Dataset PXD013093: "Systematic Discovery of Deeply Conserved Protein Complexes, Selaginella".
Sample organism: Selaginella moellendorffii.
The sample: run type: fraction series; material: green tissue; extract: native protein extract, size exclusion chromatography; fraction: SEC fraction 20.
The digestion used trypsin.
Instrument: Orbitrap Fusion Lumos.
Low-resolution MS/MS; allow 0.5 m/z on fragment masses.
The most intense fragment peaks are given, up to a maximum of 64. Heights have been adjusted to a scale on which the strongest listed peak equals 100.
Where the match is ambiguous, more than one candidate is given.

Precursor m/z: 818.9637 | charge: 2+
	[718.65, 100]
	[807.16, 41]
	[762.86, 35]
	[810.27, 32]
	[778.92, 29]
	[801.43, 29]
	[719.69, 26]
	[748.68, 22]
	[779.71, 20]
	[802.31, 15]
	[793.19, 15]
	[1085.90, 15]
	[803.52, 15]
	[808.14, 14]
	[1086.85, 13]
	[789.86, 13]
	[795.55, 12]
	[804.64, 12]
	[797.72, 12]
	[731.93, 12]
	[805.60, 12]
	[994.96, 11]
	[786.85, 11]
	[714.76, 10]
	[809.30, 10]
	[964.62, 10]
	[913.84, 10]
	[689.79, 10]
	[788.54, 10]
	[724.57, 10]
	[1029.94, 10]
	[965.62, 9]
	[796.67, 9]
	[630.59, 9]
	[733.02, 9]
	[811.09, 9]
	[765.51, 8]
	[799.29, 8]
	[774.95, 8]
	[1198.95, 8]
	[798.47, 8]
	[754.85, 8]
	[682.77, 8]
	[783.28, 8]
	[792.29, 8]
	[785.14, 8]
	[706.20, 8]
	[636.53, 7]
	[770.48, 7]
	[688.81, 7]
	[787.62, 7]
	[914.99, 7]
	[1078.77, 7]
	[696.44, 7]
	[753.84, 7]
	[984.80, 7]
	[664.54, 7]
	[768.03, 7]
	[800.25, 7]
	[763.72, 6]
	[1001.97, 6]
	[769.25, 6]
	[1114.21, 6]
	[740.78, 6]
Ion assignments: 630.59 y5 | 664.54 y12^2 | 762.86 y14^2 | 724.57 b7 | 795.55 b8 | 696.44 a7 | 810.27 p-H2O^2
Ranking:
1. IPVEIGDAPDKEILK	90%
Formula: C74H125N17O24
Share of listed intensity explained: 13%
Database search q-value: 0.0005
Organism: Selaginella moellendorffii
Measured neutral mass: 1635.913 Da